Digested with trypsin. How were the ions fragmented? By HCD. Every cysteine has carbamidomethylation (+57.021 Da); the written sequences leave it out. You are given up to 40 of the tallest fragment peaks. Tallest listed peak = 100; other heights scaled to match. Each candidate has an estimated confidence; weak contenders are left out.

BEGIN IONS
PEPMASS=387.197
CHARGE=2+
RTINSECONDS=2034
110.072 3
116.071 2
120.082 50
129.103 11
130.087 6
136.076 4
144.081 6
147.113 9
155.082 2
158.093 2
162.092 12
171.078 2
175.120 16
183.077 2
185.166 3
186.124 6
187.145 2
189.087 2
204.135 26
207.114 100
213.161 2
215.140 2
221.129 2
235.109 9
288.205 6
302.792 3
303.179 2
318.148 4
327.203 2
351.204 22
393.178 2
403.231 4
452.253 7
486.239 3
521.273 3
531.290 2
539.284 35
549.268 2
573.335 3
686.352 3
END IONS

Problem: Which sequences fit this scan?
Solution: SFSTFGK
Confidence: secure, 99%

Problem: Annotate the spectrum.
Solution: 207.114 a2, 120.082 imm. F, 539.284 y5, 204.135 y2, 351.204 y3, 129.103 y1-H2O, 147.113 y1, 235.109 b2, 452.253 y4, 186.124 y2-H2O, 130.087 y1-NH3, 521.273 y5-H2O, 686.352 y6, 189.087 int(ST), 393.178 int(STFG), 171.078 int(ST-H2O)

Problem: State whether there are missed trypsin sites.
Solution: None were missed.

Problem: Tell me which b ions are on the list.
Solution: b2.